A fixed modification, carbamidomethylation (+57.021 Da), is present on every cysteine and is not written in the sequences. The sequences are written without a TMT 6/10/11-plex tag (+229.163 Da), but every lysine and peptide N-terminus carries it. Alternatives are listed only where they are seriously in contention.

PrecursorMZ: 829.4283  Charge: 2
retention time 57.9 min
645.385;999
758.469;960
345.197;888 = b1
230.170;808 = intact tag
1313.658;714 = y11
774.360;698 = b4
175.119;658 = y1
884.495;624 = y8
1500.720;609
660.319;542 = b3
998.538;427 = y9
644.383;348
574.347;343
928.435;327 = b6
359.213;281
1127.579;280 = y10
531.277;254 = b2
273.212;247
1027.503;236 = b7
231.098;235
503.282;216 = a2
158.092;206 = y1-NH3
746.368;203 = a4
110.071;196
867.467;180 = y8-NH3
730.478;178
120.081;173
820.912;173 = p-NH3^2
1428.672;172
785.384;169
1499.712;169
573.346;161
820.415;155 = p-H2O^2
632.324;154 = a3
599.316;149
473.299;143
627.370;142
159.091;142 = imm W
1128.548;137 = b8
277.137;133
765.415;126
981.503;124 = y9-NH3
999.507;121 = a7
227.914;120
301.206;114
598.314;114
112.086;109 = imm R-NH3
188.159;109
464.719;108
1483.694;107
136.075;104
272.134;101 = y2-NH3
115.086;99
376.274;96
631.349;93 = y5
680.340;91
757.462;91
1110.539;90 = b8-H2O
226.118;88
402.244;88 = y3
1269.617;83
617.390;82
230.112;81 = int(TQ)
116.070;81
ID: DWENPGVTQLNR - 99%
Calculated mass: 1656.8423 Da | Precursor mass error: -0.1 ppm | Backbone bonds with an ion: 9 of 11 | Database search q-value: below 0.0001 | Species: Escherichia coli | Stretches of unproven order: P5-G6, L10-N11

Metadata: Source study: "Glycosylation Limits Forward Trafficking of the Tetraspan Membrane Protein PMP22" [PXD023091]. Organism(s): Homo sapiens. The sample: strain: HEK293; material: cell lysate; treatment: anti-myc co-immunoprecipitation (PMP22 bait); extract: anti-myc immunoprecipitate; method: TMT 6-plex, MudPIT LC-MS/MS. Protein digestion was performed with trypsin. For these spectra the fragmentation method was HCD.